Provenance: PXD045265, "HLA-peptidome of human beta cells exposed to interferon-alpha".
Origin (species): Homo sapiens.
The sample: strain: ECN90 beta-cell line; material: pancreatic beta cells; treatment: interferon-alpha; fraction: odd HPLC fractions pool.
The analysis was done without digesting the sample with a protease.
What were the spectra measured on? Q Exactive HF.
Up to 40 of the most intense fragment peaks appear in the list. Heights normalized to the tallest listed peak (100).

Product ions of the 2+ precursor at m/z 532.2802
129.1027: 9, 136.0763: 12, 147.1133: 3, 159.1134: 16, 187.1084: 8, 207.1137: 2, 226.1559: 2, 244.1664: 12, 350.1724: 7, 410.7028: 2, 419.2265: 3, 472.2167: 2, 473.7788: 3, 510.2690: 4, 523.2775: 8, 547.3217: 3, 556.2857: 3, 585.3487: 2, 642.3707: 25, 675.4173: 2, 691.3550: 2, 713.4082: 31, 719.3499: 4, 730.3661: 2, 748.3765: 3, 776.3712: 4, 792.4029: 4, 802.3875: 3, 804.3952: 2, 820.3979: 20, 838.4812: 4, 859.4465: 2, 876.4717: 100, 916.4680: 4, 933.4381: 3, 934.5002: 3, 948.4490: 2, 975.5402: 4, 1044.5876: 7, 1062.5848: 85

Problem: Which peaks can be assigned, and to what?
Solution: [(147.1133, "y1 +K"), (244.1664, "y2 +P"), (556.2857, "b5"), (719.3499, "b6 +Y"), (820.3979, "b7 +T"), (410.7028, "b7^2"), (129.1027, "y1-H2O"), (226.1559, "y2-H2O"), (802.3875, "b7-H2O"), (691.3550, "a6"), (792.4029, "a7"), (523.2775, "p-H2O^2"), (136.0763, "Y immonium")]

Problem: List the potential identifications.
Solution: RAAEQYTPK
Est. probability: 99%

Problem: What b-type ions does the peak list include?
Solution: b5, b6 and b7.

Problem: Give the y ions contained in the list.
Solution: y1 and y2.